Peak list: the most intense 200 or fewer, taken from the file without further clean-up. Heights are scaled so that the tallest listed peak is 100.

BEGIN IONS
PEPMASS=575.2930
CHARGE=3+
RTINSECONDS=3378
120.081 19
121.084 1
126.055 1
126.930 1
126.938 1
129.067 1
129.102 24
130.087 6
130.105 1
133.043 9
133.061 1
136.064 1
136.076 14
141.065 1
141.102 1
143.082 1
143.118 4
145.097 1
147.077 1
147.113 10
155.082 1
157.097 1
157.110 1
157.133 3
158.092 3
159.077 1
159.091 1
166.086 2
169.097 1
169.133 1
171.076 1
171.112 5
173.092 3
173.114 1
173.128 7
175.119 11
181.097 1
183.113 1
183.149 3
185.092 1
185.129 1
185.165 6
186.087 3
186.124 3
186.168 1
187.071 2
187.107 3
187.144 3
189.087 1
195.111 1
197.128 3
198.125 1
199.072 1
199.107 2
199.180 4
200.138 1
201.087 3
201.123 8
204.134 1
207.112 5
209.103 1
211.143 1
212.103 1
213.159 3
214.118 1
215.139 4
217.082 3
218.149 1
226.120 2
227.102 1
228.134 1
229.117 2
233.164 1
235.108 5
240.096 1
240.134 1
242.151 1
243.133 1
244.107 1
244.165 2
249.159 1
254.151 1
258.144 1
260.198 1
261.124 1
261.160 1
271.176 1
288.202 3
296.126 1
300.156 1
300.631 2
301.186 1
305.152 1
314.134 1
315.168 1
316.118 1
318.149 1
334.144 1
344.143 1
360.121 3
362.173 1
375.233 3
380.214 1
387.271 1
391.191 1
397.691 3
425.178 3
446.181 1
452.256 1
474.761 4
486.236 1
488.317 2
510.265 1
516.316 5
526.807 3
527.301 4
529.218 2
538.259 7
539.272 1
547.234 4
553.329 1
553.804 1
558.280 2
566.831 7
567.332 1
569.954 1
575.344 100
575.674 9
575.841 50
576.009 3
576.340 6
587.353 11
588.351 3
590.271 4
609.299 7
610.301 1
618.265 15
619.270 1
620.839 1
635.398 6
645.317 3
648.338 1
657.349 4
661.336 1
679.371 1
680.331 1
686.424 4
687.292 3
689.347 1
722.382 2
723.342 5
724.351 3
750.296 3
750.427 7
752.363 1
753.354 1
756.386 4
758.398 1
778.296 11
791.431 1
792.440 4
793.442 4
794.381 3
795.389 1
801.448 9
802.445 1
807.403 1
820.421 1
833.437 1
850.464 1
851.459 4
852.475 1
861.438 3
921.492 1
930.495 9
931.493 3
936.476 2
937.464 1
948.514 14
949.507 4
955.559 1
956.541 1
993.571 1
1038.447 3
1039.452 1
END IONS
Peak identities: 587.353 = y5, 175.119 = y1, 801.448 = y7, 930.495 = y8, 609.299 = b6, 538.259 = b5, 723.342 = b7, 516.316 = y4, 686.424 = y6, 1038.447 = b10, 931.493 = y8 13C, 588.351 = y5 13C, 794.381 = b8, 288.202 = y2, 397.691 = b8++, 724.351 = b7 13C, 425.178 = b4, 158.092 = y1-NH3, 558.280 = y10++, 802.445 = y7 13C, 209.103 = b2, 758.398 = y14++, 795.389 = b8 13C, 610.301 = b6 13C, 387.271 = y3, 1039.452 = b10 13C, 271.176 = y2-NH3, 300.156 = internal VAE, 157.110 = y1-H2O, 510.265 = a5, 305.152 = b6++, 362.173 = b7++, 344.143 = internal EDV
Possible sequences:
#1 HASELANAEDVAEVLR, probability 99%
Modifications: none; Theoretical neutral mass: 1722.8537 Da; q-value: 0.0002
Probable second peptide in the scan: RC[Carbamidomethyl]ETAC[Carbamidomethyl]PTDFLSIR (3+, m/z 575.94): 375.233 = y3, 446.181 = b3, 488.317 = y4, 618.265 = b5, 778.296 = b6, 851.459 = y7, 948.514 = y8

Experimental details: Cleavage enzyme: trypsin. Ions fragmented via HCD.